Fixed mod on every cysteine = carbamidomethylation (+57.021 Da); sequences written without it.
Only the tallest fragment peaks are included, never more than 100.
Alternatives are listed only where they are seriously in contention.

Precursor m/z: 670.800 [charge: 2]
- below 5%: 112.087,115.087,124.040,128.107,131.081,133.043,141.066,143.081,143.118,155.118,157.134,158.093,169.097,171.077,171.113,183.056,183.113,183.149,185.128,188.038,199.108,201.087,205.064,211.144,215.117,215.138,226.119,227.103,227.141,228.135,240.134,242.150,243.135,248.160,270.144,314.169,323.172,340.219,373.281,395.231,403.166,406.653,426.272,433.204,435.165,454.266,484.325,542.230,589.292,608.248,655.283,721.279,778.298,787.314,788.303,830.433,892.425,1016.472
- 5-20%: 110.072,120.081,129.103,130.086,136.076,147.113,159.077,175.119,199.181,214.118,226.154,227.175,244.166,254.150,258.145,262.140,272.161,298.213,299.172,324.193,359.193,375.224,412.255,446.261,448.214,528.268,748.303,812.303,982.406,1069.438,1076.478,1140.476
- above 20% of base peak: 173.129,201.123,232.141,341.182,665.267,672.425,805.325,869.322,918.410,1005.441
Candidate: SLASIGM(+15.99)GCTDGR
Match confidence: firm
Formula: C51H89N17O21S2
Calculated mass: 1339.5860 Da
Bond coverage: 10 of 12
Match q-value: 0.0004
Measured neutral mass: 1339.585 Da
Residues the ladder does not order: S1-L2, T10-D11
Peak labels: a2 (173.129) | y8-CH4SO (805.325) | b2 (201.123) | y8 (869.322) | y2 (232.141) | b4-H2O (341.182) | y6 (665.267) | y10-CH4SO (1005.441) | y9-CH4SO (918.410) | y11-CH4SO (1076.478) | b3 (272.161) | y1 (175.119) | b4 (359.193) | y7-CH4SO (748.303) | y9 (982.406) | y10 (1069.438) | internal-AS (159.077) | b3-H2O (254.150) | y11 (1140.476) | y7 (812.303) | y4 (448.214) | a3 (244.166) | internal-SIG (258.145) | internal-IG (171.113) | y5 (608.248) | internal-SIG-H2O (240.134) | internal-LA (185.128) | imm(C(cam)) (133.043) | y8-CH4SO++ (403.166) | y1-NH3 (158.093) | internal-GM(+15.99) (205.064) | b2-H2O (183.113) | internal-IG-CO (143.118) | internal-LA-CO (157.134) | internal-AS-CO (131.081) | internal-AS-H2O (141.066) | y2-NH3 (215.117) | b5-H2O (454.266) | imm(R-NH3) (112.087) | y7++ (406.653) | y8++ (435.165)

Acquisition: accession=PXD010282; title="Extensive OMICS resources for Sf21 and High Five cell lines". Species listed for the study: Spodoptera frugiperda and Trichoplusia ni. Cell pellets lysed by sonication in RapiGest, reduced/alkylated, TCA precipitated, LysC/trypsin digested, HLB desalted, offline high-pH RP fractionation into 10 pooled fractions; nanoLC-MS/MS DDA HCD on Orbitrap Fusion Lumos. Conditions of this sample: strain: Sf21; material: cells; extract: tryptic peptides, high pH reversed-phase prefractionated; method: MaxQuant Andromeda peak list, HCD FTMS. Proteins were proteolysed with trypsin. Fragments with a clear isotope pattern were recalculated as singly charged ions.